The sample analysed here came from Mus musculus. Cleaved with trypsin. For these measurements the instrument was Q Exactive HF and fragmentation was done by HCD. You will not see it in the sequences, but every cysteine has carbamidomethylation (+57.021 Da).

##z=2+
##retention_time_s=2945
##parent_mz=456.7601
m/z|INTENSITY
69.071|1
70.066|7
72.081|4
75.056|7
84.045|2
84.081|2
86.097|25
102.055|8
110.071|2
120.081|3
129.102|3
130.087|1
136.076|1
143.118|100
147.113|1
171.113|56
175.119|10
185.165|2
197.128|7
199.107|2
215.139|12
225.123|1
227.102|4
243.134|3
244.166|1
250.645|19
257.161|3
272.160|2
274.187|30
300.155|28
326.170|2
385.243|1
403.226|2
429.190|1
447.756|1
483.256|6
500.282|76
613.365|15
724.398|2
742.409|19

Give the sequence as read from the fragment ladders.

The precursor appears at m/z 456.7601 with charge 2+; its neutral mass is 911.506 Da.

Here is the y series, read from the C-terminus and starting from water plus a proton (19.018):
y1 175.119: +156.101 = R
y2 274.187: +99.068 = V
y3 403.226: +129.039 = E
y4 500.282: +97.056 = P
y5 613.365: +113.083 = L/I
y6 742.409: +129.044 = E
MH+ minus the last y ion: 170.10 = a gap that could be A + V, or G + L/I

Reading the b ions from the N-terminus, with a proton (1.007) as the start:
b2 171.113: +170.106 = a gap that could be A + V, or G + L/I
b3 300.155: +129.042 = E

Reading, N- to C-terminus: (170.106 Da)ELPEVR (unresolved stretches are given as masses). I and L are not distinguished.

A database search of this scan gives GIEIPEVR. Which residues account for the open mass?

Gap 170.106 -> GI (170.106)
Whole peptide: calculated 911.508 Da, measured 911.506.

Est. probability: 99%
Fragment assignments: imm P at 70.066, imm V at 72.081, imm E-H2O at 84.045, imm L/I at 86.097, imm E at 102.055, a2 at 143.118, b2 at 171.113, y1 at 175.119, internal-PE-CO at 199.107, internal-IE-CO at 215.139, internal-IE-H2O at 225.123, internal-PE at 227.102, internal-IE at 243.134, y4²⁺ at 250.645, y2-NH3 at 257.161, a3 at 272.160, y2 at 274.187, b3 at 300.155, internal-PEV at 326.170, y3 at 403.226, prec-H2O²⁺ at 447.756, y4-NH3 at 483.256, y4 at 500.282, y5 at 613.365, y6-H2O at 724.398, y6 at 742.409